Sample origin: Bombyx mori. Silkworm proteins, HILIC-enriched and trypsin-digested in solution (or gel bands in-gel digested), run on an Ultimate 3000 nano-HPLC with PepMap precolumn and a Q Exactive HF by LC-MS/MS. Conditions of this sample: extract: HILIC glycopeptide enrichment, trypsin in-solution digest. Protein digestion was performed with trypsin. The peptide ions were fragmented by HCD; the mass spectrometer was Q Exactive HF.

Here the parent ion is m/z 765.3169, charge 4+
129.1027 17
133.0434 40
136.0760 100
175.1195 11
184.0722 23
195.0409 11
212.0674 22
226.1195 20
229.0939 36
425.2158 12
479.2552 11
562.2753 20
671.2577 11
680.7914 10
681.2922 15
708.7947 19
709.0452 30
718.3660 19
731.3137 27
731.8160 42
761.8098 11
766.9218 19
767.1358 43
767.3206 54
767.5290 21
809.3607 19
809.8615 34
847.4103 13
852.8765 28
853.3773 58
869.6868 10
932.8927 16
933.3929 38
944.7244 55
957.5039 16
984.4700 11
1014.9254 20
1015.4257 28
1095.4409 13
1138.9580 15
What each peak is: 175.1195 (y1 +R); 425.2158 (y3 +YS); 562.2753 (y4 +H); 718.3660 (y6 +GV); 847.4103 (y7 +E); 984.4700 (y8 +H); 680.7914 (y11(2+) +SEC[Carbamidomethyl]); 731.3137 (y12(2+) +T); 809.3607 (y14(2+) +GV); 852.8765 (y15(2+) +S); 932.8927 (y16(2+) +C[Carbamidomethyl]); 229.0939 (b2 +NN); 671.2577 (b6); 212.0674 (b2-NH3); 767.3206 (b7-NH3); 226.1195 (int(PQ)); 133.0434 (immonium C(cam)); 136.0760 (immonium Y); 681.2922 (y11(2+)+i); 731.8160 (y12(2+)+i); 809.8615 (y14(2+)+i); 853.3773 (y15(2+)+i)
Best candidate: NNPQGC[Carbamidomethyl]LSC[Carbamidomethyl]YC[Carbamidomethyl]SGVTSEC[Carbamidomethyl]HEGVHYSR
Estimated probability: 99%
PTMs: carbamidomethylation on C6, carbamidomethylation on C9, carbamidomethylation on C11 and carbamidomethylation on C18; Matched intensity: 61%; Bonds covered: 13 of 25; Measured neutral mass: 3057.238 Da; Order not shown by the fragments: P3-C6, L7-Y10, G13-V14, S16-C18, G21-V22, Y24-S25